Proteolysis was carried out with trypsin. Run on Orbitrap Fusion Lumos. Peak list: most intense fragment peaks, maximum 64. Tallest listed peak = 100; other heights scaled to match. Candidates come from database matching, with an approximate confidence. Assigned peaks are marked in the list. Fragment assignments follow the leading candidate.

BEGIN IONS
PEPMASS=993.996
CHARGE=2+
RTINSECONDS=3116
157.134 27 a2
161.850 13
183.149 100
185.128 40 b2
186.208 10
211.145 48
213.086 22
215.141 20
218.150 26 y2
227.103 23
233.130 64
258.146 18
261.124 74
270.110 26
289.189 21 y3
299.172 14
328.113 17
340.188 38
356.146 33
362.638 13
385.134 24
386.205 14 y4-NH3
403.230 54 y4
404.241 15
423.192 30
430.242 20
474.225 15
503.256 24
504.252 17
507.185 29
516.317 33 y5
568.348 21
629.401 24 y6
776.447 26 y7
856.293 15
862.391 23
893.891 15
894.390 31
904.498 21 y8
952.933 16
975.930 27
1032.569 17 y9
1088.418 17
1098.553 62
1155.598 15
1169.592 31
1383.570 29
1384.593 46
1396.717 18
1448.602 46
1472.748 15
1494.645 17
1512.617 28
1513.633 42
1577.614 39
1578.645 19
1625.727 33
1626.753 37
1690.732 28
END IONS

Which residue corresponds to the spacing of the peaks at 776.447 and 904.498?
That is a gap of 128.051, so it matches glutamine (Q) (residue mass 128.059).

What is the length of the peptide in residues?
A total of 19 residues.

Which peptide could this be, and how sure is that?
LALGPDDSDAQQM[Oxidation]LLNAAK (very strong, 99%)